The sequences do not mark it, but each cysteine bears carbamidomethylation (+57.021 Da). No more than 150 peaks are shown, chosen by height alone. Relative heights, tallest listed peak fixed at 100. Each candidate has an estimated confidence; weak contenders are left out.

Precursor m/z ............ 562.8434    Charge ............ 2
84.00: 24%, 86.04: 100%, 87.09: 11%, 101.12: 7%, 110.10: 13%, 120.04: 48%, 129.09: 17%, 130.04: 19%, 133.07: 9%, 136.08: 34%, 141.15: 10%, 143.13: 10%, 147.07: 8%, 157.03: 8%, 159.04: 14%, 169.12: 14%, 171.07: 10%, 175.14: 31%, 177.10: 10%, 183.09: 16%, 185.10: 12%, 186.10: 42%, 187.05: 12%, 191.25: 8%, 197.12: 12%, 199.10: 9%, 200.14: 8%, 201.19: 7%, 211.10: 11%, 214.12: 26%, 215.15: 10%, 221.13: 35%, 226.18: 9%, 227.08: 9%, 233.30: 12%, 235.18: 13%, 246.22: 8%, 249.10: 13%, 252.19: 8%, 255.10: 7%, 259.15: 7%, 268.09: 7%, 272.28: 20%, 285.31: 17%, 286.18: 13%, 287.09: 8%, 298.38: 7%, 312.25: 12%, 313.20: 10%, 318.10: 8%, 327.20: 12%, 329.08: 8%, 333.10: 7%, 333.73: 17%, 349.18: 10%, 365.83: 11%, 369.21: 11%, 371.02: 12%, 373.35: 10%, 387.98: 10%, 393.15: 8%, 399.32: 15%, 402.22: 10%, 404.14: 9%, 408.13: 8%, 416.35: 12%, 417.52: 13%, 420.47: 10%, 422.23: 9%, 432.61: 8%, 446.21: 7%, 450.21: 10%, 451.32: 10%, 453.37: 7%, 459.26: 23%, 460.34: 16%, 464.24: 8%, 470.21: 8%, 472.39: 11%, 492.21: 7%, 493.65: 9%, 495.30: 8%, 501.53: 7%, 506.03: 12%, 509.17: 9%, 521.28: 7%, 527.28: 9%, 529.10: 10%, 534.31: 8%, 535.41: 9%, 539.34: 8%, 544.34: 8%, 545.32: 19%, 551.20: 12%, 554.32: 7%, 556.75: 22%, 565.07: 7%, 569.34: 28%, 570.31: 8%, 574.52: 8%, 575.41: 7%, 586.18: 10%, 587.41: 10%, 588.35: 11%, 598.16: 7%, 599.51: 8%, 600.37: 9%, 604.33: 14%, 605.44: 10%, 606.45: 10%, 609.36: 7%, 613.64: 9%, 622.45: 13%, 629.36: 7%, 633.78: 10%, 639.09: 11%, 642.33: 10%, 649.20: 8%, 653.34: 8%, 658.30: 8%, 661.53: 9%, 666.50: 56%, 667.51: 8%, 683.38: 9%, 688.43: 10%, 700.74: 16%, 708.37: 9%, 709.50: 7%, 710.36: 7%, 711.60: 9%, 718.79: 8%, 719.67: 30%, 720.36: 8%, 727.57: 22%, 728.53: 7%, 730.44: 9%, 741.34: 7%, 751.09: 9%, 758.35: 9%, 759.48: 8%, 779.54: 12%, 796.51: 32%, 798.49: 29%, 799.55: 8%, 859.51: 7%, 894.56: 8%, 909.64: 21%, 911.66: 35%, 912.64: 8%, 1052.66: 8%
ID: NVLAQLLTPR
Estimated confidence: very strong
Elemental formula: C50H89N15O14 | Precursor error: +0.8 ppm | Bond coverage: 8 of 9 | Source protein: Uncharacterized protein (TGME49_304640, A0A125YTH9) | Species: Toxoplasma gondii | Observed mass: 1123.672 Da | Residues whose order the peaks leave open: none
Fragment matches:
* 175.14 = y1
* 272.28 = y2
* 373.35 = y3
* 599.51 = y5
* 727.57 = y6
* 798.49 = y7
* 911.66 = y8
* 506.03 = y9++
* 214.12 = b2
* 327.20 = b3
* 255.10 = y2-NH3
* 894.56 = y8-NH3
* 197.12 = b2-NH3
* 186.10 = a2
* 86.04 = immonium L/I
* 728.53 = y6 13C
* 799.55 = y7 13C
* 912.64 = y8 13C

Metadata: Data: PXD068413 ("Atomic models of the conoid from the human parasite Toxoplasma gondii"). The sample is from Toxoplasma gondii. Protease for the digest: trypsin. Mass spectrometer used: Orbitrap Eclipse. Fragment masses are of low resolution, good to about 0.5 m/z.